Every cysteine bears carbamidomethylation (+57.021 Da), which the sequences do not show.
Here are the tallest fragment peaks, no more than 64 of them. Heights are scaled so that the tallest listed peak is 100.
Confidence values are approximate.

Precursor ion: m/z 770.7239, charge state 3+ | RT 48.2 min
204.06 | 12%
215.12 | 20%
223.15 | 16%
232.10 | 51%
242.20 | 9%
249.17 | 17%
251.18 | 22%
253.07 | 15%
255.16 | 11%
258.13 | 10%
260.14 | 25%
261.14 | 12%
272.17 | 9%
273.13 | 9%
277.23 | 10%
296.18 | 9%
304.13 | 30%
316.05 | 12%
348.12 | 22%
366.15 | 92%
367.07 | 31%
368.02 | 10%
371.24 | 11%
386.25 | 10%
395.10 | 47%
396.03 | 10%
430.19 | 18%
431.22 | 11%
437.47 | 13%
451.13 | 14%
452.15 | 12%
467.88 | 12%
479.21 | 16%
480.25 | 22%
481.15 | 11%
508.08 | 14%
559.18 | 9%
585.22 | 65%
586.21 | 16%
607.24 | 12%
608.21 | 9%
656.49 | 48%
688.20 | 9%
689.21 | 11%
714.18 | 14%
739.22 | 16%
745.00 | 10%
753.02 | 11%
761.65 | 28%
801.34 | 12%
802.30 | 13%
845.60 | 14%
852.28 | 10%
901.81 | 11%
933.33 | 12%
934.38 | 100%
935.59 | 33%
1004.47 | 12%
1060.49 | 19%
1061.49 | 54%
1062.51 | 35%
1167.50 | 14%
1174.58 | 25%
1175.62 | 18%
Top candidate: ACYIINSAIEQIPHDPELAR, probable, 90%
Calculated monoisotopic mass: 2309.1474 Da | Precursor mass error: +1.1 ppm | Matched intensity: 27% | Backbone bonds with an ion: 7 of 19 | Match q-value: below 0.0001 | Protein: Uncharacterized HTH-type transcriptional regulator YezE (yezE, Q7WY76) | Location: 103-122 | Protein's organism: Bacillus subtilis | Neutral mass: 2309.150 Da
Peaks accounted for:
204.06 | 12% "a2"
215.12 | 20% "?"
223.15 | 16% "?"
232.10 | 51% "b2"
242.20 | 9% "?"
249.17 | 17% "?"
251.18 | 22% "?"
253.07 | 15% "?"
255.16 | 11% "?"
258.13 | 10% "?"
260.14 | 25% "?"
261.14 | 12% "?"
272.17 | 9% "?"
273.13 | 9% "?"
277.23 | 10% "?"
296.18 | 9% "?"
304.13 | 30% "?"
316.05 | 12% "?"
348.12 | 22% "?"
366.15 | 92% "?"
367.07 | 31% "?"
368.02 | 10% "?"
371.24 | 11% "?"
386.25 | 10% "?"
395.10 | 47% "b3"
396.03 | 10% "b3 isotope"
430.19 | 18% "?"
431.22 | 11% "?"
437.47 | 13% "?"
451.13 | 14% "?"
452.15 | 12% "?"
467.88 | 12% "?"
479.21 | 16% "?"
480.25 | 22% "?"
481.15 | 11% "?"
508.08 | 14% "b4"
559.18 | 9% "?"
585.22 | 65% "y5"
586.21 | 16% "y5 isotope"
607.24 | 12% "?"
608.21 | 9% "?"
656.49 | 48% "?"
688.20 | 9% "?"
689.21 | 11% "?"
714.18 | 14% "?"
739.22 | 16% "?"
745.00 | 10% "y13++"
753.02 | 11% "?"
761.65 | 28% "?"
801.34 | 12% "?"
802.30 | 13% "?"
845.60 | 14% "y15++"
852.28 | 10% "?"
901.81 | 11% "y16++"
933.33 | 12% "?"
934.38 | 100% "y8"
935.59 | 33% "?"
1004.47 | 12% "?"
1060.49 | 19% "?"
1061.49 | 54% "?"
1062.51 | 35% "?"
1167.50 | 14% "?"
1174.58 | 25% "?"
1175.62 | 18% "?"

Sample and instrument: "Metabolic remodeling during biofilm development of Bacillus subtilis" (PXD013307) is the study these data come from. Sample: Bacillus subtilis subsp. subtilis NCIB 3610 = ATCC 6051 = DSM 10. Conditions of this sample: strain: NCIB 3610; material: pellicle biofilm cells; time: 32 h. Protein digestion was performed with trypsin. How were the ions fragmented? By HCD. The fragment scans are low resolution (about ±0.5 m/z).